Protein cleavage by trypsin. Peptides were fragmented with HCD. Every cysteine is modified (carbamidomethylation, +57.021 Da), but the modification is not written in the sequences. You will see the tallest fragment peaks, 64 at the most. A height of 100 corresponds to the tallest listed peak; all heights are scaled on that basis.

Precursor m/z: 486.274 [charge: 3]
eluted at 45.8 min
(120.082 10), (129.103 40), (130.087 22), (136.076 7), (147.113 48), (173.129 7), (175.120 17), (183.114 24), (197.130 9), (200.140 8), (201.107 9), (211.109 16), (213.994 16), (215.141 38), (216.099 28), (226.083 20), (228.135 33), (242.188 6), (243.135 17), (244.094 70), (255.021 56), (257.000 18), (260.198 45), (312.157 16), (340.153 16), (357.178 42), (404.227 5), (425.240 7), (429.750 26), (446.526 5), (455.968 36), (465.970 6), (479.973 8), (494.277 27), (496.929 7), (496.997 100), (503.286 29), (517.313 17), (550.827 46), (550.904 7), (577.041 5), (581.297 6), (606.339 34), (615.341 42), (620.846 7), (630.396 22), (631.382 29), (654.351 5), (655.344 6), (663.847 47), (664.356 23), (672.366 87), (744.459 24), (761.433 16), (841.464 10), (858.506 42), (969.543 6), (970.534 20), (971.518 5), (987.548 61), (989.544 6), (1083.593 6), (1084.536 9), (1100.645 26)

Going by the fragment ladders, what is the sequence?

The precursor is at m/z 486.274, its charge is 3+, and its neutral mass is 1455.800 Da.

y series read C-terminus first; origin at water plus a proton (19.018):
y1 147.113: +128.095 = K
y2 260.198: +113.085 = L/I
y4 503.286: +243.088 = maybe D + Q, or E + N, or G + W; order not shown
y5 631.382: +128.096 = K
y6 744.459: +113.077 = L/I
y7 858.506: +114.047 = N
y8 987.548: +129.042 = E
y9 1100.645: +113.097 = L/I
Gap from the last y ion to MH+: 356.16 = a gap (residues unknown)

We read the b series from the N-terminus, starting from a proton (1.007):
b2 228.135: +227.128 = maybe A + R, or L/I + N, or Q + V; order not shown
b3 357.178: +129.043 = E

Combined: [227.128 Da]ELENLK[243.088 Da]LK. These steps give only the mass of each gap. Any L could be I.

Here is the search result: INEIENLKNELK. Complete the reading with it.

The gap of 227.128 is IN, calculated 227.127.
The gap of 243.088 is NE, calculated 243.086.
Total: 1455.793 Da calculated, 1455.800 Da from the precursor.

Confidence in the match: 99%
Peak labels:
* 147.113 = y1
* 260.198 = y2
* 503.286 = y4
* 631.382 = y5
* 744.459 = y6
* 858.506 = y7
* 429.750 = y7++
* 987.548 = y8
* 494.277 = y8++
* 1100.645 = y9
* 550.827 = y9++
* 615.341 = y10++
* 672.366 = y11++
* 228.135 = b2
* 357.178 = b3
* 129.103 = y1-H2O
* 130.087 = y1-NH3
* 242.188 = y2-H2O
* 243.135 = y4-H2O++
* 969.543 = y8-H2O
* 970.534 = y8-NH3
* 1083.593 = y9-NH3
* 606.339 = y10-H2O++
* 663.847 = y11-NH3++
* 211.109 = b2-NH3
* 340.153 = b3-NH3
* 581.297 = b5-H2O
* 200.140 = a2
* 216.099 = int NE-CO
* 226.083 = int NE-H2O
* 244.094 = int NE